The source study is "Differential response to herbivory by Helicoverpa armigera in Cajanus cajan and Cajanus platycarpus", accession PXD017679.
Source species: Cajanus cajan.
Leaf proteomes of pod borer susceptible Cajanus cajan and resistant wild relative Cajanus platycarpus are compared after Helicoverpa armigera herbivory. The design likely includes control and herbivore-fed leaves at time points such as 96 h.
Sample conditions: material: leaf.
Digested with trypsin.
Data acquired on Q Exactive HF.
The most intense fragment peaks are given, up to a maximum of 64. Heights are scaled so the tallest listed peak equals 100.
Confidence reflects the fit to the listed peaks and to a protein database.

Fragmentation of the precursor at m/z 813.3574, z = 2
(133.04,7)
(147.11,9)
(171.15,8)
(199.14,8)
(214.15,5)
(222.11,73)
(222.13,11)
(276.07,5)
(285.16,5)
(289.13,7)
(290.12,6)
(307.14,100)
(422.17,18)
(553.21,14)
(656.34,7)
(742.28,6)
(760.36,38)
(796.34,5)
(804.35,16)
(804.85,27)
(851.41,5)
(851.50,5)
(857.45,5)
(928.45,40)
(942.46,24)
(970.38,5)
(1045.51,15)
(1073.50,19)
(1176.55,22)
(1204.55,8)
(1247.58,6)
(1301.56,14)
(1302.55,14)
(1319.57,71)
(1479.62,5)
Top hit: QLREETGAGMMDC[Carbamidomethyl]K (fairly high, 90%)
Molecular formula: C63H108N20O24S3 | Calculated mass: 1624.7007 Da | Precursor mass error: -0.3 ppm | Matched intensity: 66% | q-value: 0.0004 | Order not shown by the fragments: Q1-E5, T6-G9
Fragment assignments: Imm-C(cam) at 133.04; y(1) at 147.11; a(2) at 214.15; int(DC[Carbamidomethyl]) at 276.07; y(2)-H2O at 289.13; y(2)-NH3 at 290.12; y(2) at 307.14; y(3) at 422.17; y(4) at 553.21; b(5) at 656.34; parent-H2O^2 at 804.35; parent-NH3^2 at 804.85; b(9) at 942.46; y(9) at 970.38; a(10) at 1045.51; b(10) at 1073.50; a(11) at 1176.55; b(11) at 1204.55; b(12)-H2O at 1301.56; b(12)-NH3 at 1302.55; b(12) at 1319.57; b(13) at 1479.62